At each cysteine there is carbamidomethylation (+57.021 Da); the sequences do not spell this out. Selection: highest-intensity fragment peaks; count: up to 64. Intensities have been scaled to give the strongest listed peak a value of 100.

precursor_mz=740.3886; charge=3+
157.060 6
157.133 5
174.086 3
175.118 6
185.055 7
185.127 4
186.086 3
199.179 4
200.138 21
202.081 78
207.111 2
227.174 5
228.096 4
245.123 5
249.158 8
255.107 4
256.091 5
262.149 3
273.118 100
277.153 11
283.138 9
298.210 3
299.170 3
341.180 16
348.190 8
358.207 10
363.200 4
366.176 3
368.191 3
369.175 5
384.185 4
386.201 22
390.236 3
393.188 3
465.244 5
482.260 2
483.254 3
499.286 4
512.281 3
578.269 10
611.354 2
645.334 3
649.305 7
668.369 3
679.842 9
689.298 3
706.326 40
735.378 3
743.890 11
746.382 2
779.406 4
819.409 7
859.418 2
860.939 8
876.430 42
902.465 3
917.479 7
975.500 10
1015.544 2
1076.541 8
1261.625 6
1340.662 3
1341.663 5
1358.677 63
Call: SNAIIYAKPGQTVGIGAGQMSR 0.99
Backbone bonds with an ion: 19 of 21
Species: Nitrospira moscoviensis
Precursor neutral mass: 2218.144 Da
What each peak is: 175.12 y(1)+, 262.15 y(2)+, 393.19 y(3)+, 578.27 y(5)+, 649.31 y(6)+, 706.33 y(7)+, 819.41 y(8)+, 876.43 y(9)+, 975.50 y(10)+, 1076.54 y(11)+, 1261.63 y(13)+, 1358.68 y(14)+, 679.84 y(14)++, 743.89 y(15)++, 779.41 y(16)++, 860.94 y(17)++, 917.48 y(18)++, 202.08 b(2)+, 273.12 b(3)+, 386.20 b(4)+, 499.29 b(5)+, 1015.54 b(10)+, 689.30 y(7)-NH3+, 1340.66 y(14)-H2O+, 735.38 y(15)-NH3++, 185.06 b(2)-NH3+, 255.11 b(3)-H2O+, 256.09 b(3)-NH3+, 368.19 b(4)-H2O+, 369.18 b(4)-NH3+, 482.26 b(5)-NH3+, 174.09 a(2)+, 245.12 a(3)+, 358.21 a(4)+, 157.13 int. AI-CO, 185.13 int. AI, 186.09 int. NA, 199.18 int. II-CO, 200.14 int. AK, 227.17 int. II, 249.16 int. IY-CO, 277.15 int. IY, 283.14 int. PGQ, 298.21 int. AII, 299.17 int. NAI, 348.19 int. IYA, 363.20 int. YAK, 384.19 int. PGQT, 390.24 int. IIY, 483.25 int. PGQTV, 1341.66 y(14)-H2O+ M+1

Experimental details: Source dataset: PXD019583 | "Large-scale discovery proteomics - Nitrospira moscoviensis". The biological material was derived from Nitrospira moscoviensis. The sample: run type: fraction series; strain: M-1; genome: NZ_CP011801.1; material: cells; medium: NOB mineral salts medium with nitrite; setting: membrane bioreactor, steady state; extract: soluble protein fraction, high pH reversed-phase fractionated; fraction: high pH fraction 6. Enzymatic digestion was performed using trypsin. Recorded on Q Exactive.